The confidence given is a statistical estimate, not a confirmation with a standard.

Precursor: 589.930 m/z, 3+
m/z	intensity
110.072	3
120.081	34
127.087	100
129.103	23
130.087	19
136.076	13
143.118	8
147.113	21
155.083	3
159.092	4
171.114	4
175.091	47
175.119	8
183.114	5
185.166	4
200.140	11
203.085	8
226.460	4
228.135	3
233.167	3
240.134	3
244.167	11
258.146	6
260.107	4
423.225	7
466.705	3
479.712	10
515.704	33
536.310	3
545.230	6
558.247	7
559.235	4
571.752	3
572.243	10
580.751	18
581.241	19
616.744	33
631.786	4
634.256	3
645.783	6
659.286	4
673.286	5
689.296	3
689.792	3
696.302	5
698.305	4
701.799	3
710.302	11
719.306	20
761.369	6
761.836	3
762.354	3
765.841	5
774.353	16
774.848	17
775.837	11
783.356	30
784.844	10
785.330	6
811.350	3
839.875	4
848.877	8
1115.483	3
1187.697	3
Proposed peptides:
#1 AMGIMNSFINDIFEK and a calcium ion in place of two protons (+37.947 Da), position not fixed by the fragments - 0.90
Peak identities: 120.081 imm. F; 129.103 y(1)-H2O; 130.087 y(1)-NH3; 147.113 y(1); 175.091 a(2); 203.085 b(2); 258.146 y(2)-H2O; 260.107 b(3); 423.225 y(3); 536.310 y(4); 689.296 y(11)-H2O^2+; 689.792 y(11)-NH3^2+; 698.305 y(11)^2+; 774.353 y(13)-H2O^2+; 774.848 y(13)-NH3^2+; 783.356 y(13)^2+; 839.875 y(14)-H2O^2+; 848.877 y(14)^2+

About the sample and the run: Digestion enzyme: trypsin. Tandem mass spectra were obtained by HCD.